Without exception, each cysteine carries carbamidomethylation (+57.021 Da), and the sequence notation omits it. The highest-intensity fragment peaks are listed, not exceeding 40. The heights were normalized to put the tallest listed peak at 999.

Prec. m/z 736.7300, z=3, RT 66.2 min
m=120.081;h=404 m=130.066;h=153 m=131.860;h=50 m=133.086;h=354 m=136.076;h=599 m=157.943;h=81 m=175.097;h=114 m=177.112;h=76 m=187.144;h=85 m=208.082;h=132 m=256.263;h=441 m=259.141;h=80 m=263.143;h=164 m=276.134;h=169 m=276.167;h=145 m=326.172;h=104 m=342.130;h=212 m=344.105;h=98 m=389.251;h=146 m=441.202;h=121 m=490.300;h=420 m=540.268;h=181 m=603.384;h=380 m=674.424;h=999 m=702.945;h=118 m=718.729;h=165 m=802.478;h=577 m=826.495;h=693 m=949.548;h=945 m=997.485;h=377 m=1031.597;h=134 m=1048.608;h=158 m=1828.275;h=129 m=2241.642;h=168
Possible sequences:
1. DPEVVASELGYVFQAITLTR (very likely, 90%)
Molecular formula: C100H158N24O32 | Monoisotopic mass: 2207.1474 Da | Intensity explained: 67% | Residues the ladder does not order: D1-E3, A6-G10, T19-R20
Peak identities:
120.081: F immonium
136.076: Y immonium
259.141: y2-17
276.134: internal FQ
276.167: y2
326.172: internal PEV
342.130: b3
389.251: y3
441.202: b4
490.300: y4
540.268: b5
603.384: y5
674.424: y6
802.478: y7
949.548: y8
997.485: b10
1031.597: y9-17
1048.608: y9

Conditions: Origin (species): Homo sapiens. Proteolysis: trypsin. Fragmentation by HCD.